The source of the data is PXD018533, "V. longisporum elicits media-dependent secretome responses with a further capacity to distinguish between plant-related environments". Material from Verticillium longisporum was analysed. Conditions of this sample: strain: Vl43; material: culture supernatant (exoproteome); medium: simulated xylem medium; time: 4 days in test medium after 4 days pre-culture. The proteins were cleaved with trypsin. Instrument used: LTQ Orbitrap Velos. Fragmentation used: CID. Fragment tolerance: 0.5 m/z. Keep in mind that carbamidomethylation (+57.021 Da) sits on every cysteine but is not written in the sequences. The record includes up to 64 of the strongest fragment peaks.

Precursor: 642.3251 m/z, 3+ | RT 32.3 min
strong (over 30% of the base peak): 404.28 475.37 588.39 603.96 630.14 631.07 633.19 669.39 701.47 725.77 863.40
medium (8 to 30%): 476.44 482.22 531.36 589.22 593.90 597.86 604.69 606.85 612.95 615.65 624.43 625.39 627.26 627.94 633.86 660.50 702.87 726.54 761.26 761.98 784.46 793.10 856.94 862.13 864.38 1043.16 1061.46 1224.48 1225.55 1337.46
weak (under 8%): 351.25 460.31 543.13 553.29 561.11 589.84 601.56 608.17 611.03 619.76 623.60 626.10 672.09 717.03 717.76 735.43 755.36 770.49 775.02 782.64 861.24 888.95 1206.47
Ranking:
  VLQTTETSNSYIIANDR [99%]
Modified residues: none
Chemical formula: C81H133N23O31
Explained intensity: 49%
Bond coverage: 8 of 16
Peak annotations: 351.25 is y(6)++, 404.28 is y(3), 475.37 is y(4), 531.36 is b(10)++, 588.39 is y(5), 589.22 is y(5) isotope, 603.96 is b(11)-H2O++, 612.95 is b(11)++, 627.26 is y(11)++, 660.50 is b(12)-H2O++, 669.39 is b(12)++, 701.47 is y(6), 717.03 is b(13)-H2O++, 725.77 is b(13)++, 755.36 is b(7)-H2O, 761.26 is b(14)++, 793.10 is y(14)++, 856.94 is y(15)++, 1061.46 is b(10), 1224.48 is b(11), 1225.55 is b(11) isotope